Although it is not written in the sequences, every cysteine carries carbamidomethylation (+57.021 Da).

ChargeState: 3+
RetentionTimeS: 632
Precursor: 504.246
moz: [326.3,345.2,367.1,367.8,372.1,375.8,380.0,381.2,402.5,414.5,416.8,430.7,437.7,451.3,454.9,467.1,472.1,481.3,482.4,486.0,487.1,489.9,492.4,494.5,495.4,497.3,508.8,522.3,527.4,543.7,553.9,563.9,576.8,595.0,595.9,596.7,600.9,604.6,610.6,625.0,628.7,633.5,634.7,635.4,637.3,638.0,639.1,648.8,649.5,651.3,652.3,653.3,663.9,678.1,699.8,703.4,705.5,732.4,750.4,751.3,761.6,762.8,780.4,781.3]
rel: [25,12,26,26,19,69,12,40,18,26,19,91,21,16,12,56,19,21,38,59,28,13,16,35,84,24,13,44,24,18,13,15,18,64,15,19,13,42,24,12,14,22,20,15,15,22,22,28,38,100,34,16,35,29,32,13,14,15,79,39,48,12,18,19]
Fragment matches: y3 +M[Oxidation]ER 451.3 | y4 +A 522.3 | y5 +E 651.3 | y6 +V 750.4 | y6++ 375.8 | b7 761.6 | b7++ 381.2 | b8++ +V 430.7 | b9++ +E 495.4 | b11++ +AM[Oxidation] 604.6 | y5 isotope 652.3 | y6 isotope 751.3 | b7 isotope 762.8
Candidates:
* VKEGM[Oxidation]SIVEAM[Oxidation]ER (prob. 98%)
Mods: oxidation on M5 and oxidation on M11
Molecular formula: C61H107N17O23S2
Monoisotopic mass: 1509.7167 Da
Bonds covered: 5 of 12
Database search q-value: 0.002
Precursor neutral mass: 1509.716 Da

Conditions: The sample originates from Rattus norvegicus. The sample: strain: Brown Norway; material: retina; health: ocular hypertension; treatment: hypertonic saline episcleral vein injection; time: 3 weeks after ocular hypertension. Digestion of the proteins employed trypsin. Run on LTQ Orbitrap Velos. The fragment scans are low resolution (about ±0.5 m/z).